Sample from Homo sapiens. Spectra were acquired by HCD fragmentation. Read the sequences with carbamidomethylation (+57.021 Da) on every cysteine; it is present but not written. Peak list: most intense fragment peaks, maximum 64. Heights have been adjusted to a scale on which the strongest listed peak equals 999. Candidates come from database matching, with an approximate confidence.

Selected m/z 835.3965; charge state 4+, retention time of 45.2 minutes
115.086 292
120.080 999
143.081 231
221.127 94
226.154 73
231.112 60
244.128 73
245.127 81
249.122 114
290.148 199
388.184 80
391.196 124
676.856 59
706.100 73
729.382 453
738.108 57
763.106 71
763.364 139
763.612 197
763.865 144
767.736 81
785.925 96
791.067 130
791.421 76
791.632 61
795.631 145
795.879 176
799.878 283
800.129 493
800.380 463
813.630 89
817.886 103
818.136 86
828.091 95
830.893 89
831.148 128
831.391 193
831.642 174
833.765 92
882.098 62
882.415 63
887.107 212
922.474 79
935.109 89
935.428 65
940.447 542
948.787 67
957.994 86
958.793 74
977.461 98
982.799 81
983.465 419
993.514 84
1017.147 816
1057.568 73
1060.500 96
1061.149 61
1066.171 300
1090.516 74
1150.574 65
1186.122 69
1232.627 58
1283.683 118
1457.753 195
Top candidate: AAFTECCQAADKAACLLPKLDELRDEGKAS
Probability correct: 0.90
Other contenders: nothing close
Modified residues: only the fixed ones | Elemental formula: C139H228N40O49S3 | Theoretical neutral mass: 3337.5741 Da | Precursor error: -5.1 ppm | Explained intensity: 73% | Bond coverage: 13 of 29 | Source protein: Albumin (ALB, P02768) | Position in protein: 187-216
Peak identities:
| m/z | ion |
|---|---|
| 1457.75 | y13 |
| 729.38 | y13(2+) |
| 785.93 | y14(2+) |
| 922.47 | y16(2+) |
| 957.99 | y17(2+) |
| 993.51 | y18(2+) |
| 1057.57 | y19(2+) |
| 1186.12 | y22(2+) |
| 791.07 | y22(3+) |
| 833.77 | y23(3+) |
| 887.11 | y24(3+) |
| 940.45 | y25(3+) |
| 983.47 | y26(3+) |
| 1017.15 | y27(3+) |
| 1066.17 | y28(3+) |
| 799.88 | y28(4+) |
| 143.08 | b2 |
| 290.15 | b3 |
| 391.20 | b4 |
| 115.09 | a2 |
| 830.89 | p-H2O(4+) |
| 831.15 | p-NH3(4+) |
| 221.13 | internal FT-CO |
| 226.15 | internal PK |
| 231.11 | internal FT-H2O |
| 244.13 | internal DK |
| 249.12 | internal FT |
| 120.08 | imm(F) |
| 800.13 | y28(4+) isotope |
| 800.38 | y28(4+) 2nd isotope |
| 831.39 | p-NH3(4+) isotope |
| 831.64 | p-NH3(4+) 2nd isotope |